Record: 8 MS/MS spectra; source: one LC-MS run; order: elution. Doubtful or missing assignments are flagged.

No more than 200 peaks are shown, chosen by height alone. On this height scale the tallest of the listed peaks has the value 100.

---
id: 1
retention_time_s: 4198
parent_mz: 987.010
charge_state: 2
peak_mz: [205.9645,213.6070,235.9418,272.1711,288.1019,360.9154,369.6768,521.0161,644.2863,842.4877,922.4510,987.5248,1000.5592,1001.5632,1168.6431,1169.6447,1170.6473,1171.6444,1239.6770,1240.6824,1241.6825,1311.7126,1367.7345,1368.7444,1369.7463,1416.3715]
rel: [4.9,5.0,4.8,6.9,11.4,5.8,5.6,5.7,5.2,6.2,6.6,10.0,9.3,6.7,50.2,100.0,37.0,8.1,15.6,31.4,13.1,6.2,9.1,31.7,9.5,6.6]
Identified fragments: 272.1711 is y2, 288.1019 is b3-H2O, 842.4877 is y9, 1000.5592 is y11, 1001.5632 is y11 M+1, 1168.6431 is y13, 1169.6447 is y13 M+1, 1170.6473 is y13 M+2, 1171.6444 is y13 M+3, 1239.6770 is y14, 1240.6824 is y14 M+1, 1241.6825 is y14 M+2, 1367.7345 is y16, 1368.7444 is y16 M+1, 1369.7463 is y16 M+2
Candidate peptides:
1) MSSLGQGAAPASAGAVTGGKPR at M+2 [90%]
Formula: C81H139N27O28S | Share of listed intensity explained: 84% | Protein match: Cytochrome b6-f complex iron-sulfur subunit (petC, Q9F722) | Taxon: Chlorobaculum tepidum

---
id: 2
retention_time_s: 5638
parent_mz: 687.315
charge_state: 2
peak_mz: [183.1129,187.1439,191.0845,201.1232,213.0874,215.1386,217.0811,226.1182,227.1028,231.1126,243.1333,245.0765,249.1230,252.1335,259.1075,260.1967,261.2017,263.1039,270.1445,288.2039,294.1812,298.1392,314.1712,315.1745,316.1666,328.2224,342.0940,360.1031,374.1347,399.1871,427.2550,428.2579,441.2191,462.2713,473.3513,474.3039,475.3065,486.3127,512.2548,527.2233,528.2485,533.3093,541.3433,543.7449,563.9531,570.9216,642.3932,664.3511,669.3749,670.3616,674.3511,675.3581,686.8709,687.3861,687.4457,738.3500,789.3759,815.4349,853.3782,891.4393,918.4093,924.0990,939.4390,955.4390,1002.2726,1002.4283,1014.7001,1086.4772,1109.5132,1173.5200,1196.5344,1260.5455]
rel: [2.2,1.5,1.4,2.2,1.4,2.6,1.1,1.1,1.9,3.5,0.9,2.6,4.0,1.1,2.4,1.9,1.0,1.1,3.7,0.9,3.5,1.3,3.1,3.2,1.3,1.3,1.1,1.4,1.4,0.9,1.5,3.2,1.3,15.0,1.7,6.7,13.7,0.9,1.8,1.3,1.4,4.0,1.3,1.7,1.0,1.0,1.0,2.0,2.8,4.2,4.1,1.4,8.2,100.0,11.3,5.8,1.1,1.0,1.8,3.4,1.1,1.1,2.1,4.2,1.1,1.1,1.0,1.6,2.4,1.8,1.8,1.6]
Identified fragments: 183.1129 is b2-H2O, 201.1232 is b2, 270.1445 is b3-H2O, 294.1812 is y2, 316.1666 is internal PAF, 462.2713 is y4, 533.3093 is y5, 543.7449 is y10^2+, 664.3511 is y6, 891.4393 is y9-CH4SO, 955.4390 is y9, 1086.4772 is y10, 1109.5132 is y11-CH4SO, 1173.5200 is y11, 1260.5455 is y12
Candidate peptides:
1) ISSMGSM[+15.9949]MAPAFK [70%]
2) ISSM[+15.9949]GSMMAPAFK [25%]
Protein match: Heat shock protein, Hsp20 family (CT1970, Q8KB28) | Taxon: Chlorobaculum tepidum

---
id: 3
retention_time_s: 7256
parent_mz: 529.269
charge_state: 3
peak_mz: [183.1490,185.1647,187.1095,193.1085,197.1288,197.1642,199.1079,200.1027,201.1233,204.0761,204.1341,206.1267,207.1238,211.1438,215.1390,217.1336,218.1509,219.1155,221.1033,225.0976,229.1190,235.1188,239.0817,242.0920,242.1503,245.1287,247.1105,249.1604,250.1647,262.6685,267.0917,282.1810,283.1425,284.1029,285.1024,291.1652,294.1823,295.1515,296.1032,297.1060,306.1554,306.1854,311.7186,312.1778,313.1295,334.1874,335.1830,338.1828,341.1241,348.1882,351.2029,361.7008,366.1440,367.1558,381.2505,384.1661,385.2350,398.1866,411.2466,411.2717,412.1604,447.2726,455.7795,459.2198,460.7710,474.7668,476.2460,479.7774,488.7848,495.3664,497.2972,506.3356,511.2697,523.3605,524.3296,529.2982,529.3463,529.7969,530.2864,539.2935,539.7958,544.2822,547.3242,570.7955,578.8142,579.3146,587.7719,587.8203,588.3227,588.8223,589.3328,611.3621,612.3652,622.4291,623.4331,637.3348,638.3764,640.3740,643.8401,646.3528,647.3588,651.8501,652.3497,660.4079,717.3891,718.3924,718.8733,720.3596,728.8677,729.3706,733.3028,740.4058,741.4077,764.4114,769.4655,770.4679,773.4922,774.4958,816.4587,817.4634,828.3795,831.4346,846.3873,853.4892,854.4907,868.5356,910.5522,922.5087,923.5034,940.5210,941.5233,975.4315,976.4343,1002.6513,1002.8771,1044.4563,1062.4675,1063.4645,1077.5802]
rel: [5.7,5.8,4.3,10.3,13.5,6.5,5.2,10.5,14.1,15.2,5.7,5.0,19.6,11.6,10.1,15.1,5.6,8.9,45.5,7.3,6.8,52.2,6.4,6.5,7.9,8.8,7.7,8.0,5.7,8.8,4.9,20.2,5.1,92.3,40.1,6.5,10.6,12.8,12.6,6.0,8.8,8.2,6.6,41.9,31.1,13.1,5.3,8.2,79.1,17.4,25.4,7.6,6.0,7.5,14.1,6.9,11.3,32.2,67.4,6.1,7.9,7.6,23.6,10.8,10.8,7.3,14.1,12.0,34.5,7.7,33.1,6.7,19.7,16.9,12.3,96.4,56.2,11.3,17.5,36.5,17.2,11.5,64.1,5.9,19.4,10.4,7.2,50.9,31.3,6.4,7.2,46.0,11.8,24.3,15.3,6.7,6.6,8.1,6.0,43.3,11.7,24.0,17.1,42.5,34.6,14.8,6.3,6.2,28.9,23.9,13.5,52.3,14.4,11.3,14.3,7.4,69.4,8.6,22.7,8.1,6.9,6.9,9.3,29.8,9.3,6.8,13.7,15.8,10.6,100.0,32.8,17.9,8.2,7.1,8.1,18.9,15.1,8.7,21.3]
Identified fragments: 201.1233 is internal SI, 206.1267 is y3^2+, 207.1238 is internal PH-CO, 225.0976 is internal HS, 235.1188 is internal PH, 262.6685 is y4^2+, 284.1029 is b2, 295.1515 is y2-NH3, 306.1554 is internal APH, 306.1854 is y5^2+, 312.1778 is y2, 313.1295 is a3, 338.1828 is internal HSI, 341.1241 is b3, 361.7008 is y6-H2O^2+, 367.1558 is b7^2+, 384.1661 is a4, 411.2466 is y3, 412.1604 is b4, 524.3296 is y4, 539.2935 is y9^2+, 539.7958 is y9^2+ M+1, 578.8142 is y10-H2O^2+, 579.3146 is y10-H2O^2+ M+1, 587.8203 is y10^2+, 588.3227 is y10^2+ M+1, 588.8223 is y10^2+ M+2, 611.3621 is y5, 612.3652 is y5 M+1, 651.8501 is y12^2+, 652.3497 is y12^2+ M+1, 733.3028 is b7, 740.4058 is y6, 741.4077 is y6 M+1, 828.3795 is b8-H2O, 846.3873 is b8, 853.4892 is y7, 854.4907 is y7 M+1, 922.5087 is y8-H2O, 940.5210 is y8, 941.5233 is y8 M+1, 975.4315 is b9, 976.4343 is b9 M+1, 1044.4563 is b10-H2O, 1062.4675 is b10, 1063.4645 is b10 M+1, 1077.5802 is y9
Candidate peptides:
1) WN[-17.0265]GAPHSIESLVHR [75%]

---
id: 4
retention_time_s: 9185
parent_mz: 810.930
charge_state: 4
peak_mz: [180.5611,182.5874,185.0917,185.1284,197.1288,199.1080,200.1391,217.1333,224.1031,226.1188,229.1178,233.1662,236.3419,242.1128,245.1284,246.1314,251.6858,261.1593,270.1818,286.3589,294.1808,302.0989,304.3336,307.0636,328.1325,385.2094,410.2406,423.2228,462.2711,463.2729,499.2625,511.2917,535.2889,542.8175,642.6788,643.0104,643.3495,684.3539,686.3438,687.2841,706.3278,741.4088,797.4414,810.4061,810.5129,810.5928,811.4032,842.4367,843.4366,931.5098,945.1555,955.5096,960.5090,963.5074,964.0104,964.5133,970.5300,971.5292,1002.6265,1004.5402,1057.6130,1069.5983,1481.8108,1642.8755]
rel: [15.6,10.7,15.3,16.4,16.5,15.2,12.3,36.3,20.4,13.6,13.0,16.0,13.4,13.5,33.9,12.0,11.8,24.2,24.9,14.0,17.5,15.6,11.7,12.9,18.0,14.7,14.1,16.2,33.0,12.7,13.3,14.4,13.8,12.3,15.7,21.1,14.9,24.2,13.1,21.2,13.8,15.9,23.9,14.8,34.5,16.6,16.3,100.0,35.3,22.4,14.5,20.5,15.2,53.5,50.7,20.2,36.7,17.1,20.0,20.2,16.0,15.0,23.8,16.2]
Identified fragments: 224.1031 is internal GPS-H2O, 242.1128 is internal GPS, 270.1818 is b3, 302.0989 is internal DAD, 499.2625 is y4-H2O, 642.6788 is y17^3+, 643.0104 is y17^3+ M+1, 643.3495 is y17^3+ M+2, 684.3539 is b7, 741.4088 is y13^2+, 797.4414 is b8, 842.4367 is y7, 843.4366 is y7 M+1, 931.5098 is y17-CH4SO^2+, 960.5090 is b9, 963.5074 is y17^2+, 964.0104 is y17^2+ M+1, 964.5133 is y17^2+ M+2, 970.5300 is y8, 971.5292 is y8 M+1, 1069.5983 is y9, 1481.8108 is y13
Candidate peptides:
1) VGLIDADLYGPSIPTM[+15.9949]VGLQNVKPEVQNQK at M+1 [85%]
Formula: C143H235N37O46S | Share of listed intensity explained: 45% | Protein match: Iron-sulfur cluster carrier protein (CT1785, Q8KBK2) | Taxon: Chlorobaculum tepidum

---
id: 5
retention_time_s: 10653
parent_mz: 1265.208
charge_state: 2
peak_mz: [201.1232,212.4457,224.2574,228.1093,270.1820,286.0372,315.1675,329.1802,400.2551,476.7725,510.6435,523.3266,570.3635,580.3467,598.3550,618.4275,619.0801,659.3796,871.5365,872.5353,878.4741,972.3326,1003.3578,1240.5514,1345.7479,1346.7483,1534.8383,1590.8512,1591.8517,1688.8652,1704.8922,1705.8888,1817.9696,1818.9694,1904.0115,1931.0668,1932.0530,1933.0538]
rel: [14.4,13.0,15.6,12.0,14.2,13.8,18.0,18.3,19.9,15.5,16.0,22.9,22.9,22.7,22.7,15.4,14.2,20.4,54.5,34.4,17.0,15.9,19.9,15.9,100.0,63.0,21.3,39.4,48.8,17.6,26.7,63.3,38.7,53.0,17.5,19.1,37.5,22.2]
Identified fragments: 270.1820 is internal VIG, 315.1675 is internal GTGV, 329.1802 is internal IGTG, 570.3635 is a7, 580.3467 is b7-H2O, 598.3550 is b7, 659.3796 is y6, 871.5365 is y8, 872.5353 is y8 M+1, 1345.7479 is y12, 1346.7483 is y12 M+1, 1590.8512 is y15, 1591.8517 is y15 M+1, 1704.8922 is y16, 1705.8888 is y16 M+1, 1817.9696 is y17, 1818.9694 is y17 M+1, 1931.0668 is y18
Candidate peptides:
1) AVIGTGVILNGSTPVYDLVNGTVLR at M+1 [75%]
2) AVIGTGVILN[+0.9840]GSTPVYDLVNGTVLR [15%]
Protein match: 2,3,4,5-tetrahydropyridine-2,6-dicarboxylate N-succinyltransferase (dapD, Q8KAA7) | Taxon: Chlorobaculum tepidum

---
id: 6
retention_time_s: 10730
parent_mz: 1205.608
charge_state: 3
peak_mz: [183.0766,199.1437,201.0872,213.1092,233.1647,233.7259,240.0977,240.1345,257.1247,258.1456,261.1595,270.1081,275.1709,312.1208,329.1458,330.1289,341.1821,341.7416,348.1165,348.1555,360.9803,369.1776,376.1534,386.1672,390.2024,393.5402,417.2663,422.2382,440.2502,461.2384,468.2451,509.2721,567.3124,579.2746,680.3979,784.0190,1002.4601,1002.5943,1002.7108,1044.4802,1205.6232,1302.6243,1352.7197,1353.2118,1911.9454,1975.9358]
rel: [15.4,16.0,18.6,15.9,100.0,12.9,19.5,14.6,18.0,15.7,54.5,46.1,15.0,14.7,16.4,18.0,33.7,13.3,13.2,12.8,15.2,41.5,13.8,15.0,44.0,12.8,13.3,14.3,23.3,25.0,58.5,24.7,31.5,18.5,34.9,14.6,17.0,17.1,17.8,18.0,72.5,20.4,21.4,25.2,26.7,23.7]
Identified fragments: 233.1647 is a2, 258.1456 is y2-NH3, 261.1595 is b2, 270.1081 is internal PGD, 275.1709 is y2, 312.1208 is internal EAE-H2O, 329.1458 is internal AEQ, 330.1289 is internal EAE, 369.1776 is internal PGDV, 386.1672 is internal EQQ, 390.2024 is b3, 422.2382 is y3, 461.2384 is b4, 468.2451 is internal PGDVV, 509.2721 is y4, 567.3124 is internal PGDVVV, 1911.9454 is y18-CH4SO, 1975.9358 is y18
Candidate peptides:
1) FIEAEQQPGDVVVLLSNGSFSGLKEM[+15.9949]LAESFQK at M+1 [55%]

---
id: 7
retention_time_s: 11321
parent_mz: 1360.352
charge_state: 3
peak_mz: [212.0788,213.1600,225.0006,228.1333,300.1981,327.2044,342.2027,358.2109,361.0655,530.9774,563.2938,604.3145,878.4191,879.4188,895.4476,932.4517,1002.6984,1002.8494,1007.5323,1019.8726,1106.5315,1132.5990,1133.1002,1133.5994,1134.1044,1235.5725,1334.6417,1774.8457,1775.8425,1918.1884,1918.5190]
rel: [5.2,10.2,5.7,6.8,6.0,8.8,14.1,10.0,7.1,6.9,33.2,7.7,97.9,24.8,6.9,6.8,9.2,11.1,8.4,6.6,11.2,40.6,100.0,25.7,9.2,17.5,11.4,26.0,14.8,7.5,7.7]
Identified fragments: 213.1600 is internal LV, 228.1333 is b2, 327.2044 is b3, 358.2109 is internal FPL, 563.2938 is y5, 604.3145 is internal PLFVM[+15.9949], 878.4191 is y8, 879.4188 is y8 M+1, 895.4476 is b8-NH3, 1106.5315 is y10, 1235.5725 is y11, 1334.6417 is y12, 1774.8457 is y17, 1775.8425 is y17 M+1
Candidate peptides:
1) NLVQENTLTVNDLVFPLFVM[+15.9949]PGTNAVEEVPSMPGSFR at M+1 [55%]

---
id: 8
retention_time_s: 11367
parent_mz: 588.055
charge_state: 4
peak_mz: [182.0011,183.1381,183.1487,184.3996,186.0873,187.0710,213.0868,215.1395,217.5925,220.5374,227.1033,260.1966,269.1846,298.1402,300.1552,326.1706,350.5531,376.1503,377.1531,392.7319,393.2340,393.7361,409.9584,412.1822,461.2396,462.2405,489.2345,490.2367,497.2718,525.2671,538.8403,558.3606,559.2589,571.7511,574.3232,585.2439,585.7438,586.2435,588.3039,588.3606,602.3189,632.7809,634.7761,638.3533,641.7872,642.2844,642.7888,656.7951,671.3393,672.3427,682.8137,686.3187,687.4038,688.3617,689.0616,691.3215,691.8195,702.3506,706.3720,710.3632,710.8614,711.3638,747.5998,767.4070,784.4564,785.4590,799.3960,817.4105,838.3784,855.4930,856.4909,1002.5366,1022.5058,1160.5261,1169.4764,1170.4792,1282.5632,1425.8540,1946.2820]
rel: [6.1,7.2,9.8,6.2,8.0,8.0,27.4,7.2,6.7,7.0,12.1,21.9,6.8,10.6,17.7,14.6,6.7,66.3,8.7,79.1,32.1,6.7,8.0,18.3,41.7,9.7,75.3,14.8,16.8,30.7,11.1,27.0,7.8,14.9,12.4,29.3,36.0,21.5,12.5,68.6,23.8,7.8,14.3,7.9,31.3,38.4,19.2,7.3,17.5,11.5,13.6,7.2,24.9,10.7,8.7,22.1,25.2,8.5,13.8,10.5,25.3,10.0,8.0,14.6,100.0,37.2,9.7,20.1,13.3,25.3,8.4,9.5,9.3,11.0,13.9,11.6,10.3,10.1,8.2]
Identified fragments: 183.1487 is a2, 260.1966 is y2, 298.1402 is internal APE, 326.1706 is b3, 376.1503 is internal PDY, 377.1531 is internal PDY M+1, 392.7319 is y7^2+, 393.2340 is y7^2+ M+1, 393.7361 is y7^2+ M+2, 412.1822 is internal PEAN, 461.2396 is a4, 462.2405 is a4 M+1, 489.2345 is b4, 490.2367 is b4 M+1, 525.2671 is internal PEANI, 558.3606 is y5, 574.3232 is a5, 602.3189 is b5, 638.3533 is internal PEANII, 671.3393 is b6-H2O, 672.3427 is b6-H2O M+1, 687.4038 is y6, 710.3632 is y13^2+, 784.4564 is y7, 785.4590 is y7 M+1, 799.3960 is b7-H2O, 817.4105 is b7, 855.4930 is y8, 856.4909 is y8 M+1, 1169.4764 is b10, 1170.4792 is b10 M+1, 1282.5632 is b11
Candidate peptides:
1) IPDYLSQLGELVLAPEANIIK with an iron(III) ion in place of three protons (+52.911 Da); the site is not settled [90%]
Protein match: Isocitrate dehydrogenase [NADP] (icd, Q8KFH5) | Taxon: Chlorobaculum tepidum

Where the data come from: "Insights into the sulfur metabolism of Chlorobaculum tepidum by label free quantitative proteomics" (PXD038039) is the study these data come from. Organism(s): Chlorobaculum tepidum TLS. Recorded for this sample: material: whole cell lysate; time: 40 hours post incubation. Proteins were subjected to digestion with trypsin. Peptides were fragmented with HCD.